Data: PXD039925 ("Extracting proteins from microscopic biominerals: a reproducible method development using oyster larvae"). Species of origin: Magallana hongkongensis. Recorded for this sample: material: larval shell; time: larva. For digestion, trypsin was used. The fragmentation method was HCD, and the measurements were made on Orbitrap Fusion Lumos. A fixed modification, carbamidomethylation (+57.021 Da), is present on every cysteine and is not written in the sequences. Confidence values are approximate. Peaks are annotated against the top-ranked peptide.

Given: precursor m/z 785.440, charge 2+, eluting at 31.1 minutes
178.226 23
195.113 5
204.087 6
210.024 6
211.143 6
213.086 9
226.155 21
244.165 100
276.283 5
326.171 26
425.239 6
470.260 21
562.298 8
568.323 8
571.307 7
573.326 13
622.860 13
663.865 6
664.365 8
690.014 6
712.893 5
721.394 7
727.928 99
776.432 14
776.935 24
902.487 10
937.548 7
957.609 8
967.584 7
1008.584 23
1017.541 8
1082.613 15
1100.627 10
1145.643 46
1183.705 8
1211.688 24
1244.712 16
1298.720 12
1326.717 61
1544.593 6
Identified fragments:
244.165  y2 +PK
470.260  y4 +PE
571.307  y5 +T
937.548  y8 +RPI
1008.584  y9 +A
1145.643  y10 +H
573.326  y10²⁺
1244.712  y11 +V
622.860  y11²⁺
727.928  y13²⁺ +PI
213.086  b2 +DP
326.171  b3 +I
425.239  b4 +V
562.298  b5 +H
1100.627  b10
1326.717  b12 +PE
663.865  b12²⁺
226.155  y2-H2O
1082.613  b10-H2O
1298.720  a12
776.432  p-H2O²⁺
776.935  p-NH3²⁺
211.143  int. PI
664.365  b12²⁺+i
Top hit: DPIVHARPITPEPK (confidence 0.99)
Bond coverage: 9 of 13
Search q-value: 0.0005
Observed mass: 1568.865 Da
Residues whose order the peaks leave open: R7-I9, P11-E12, P13-K14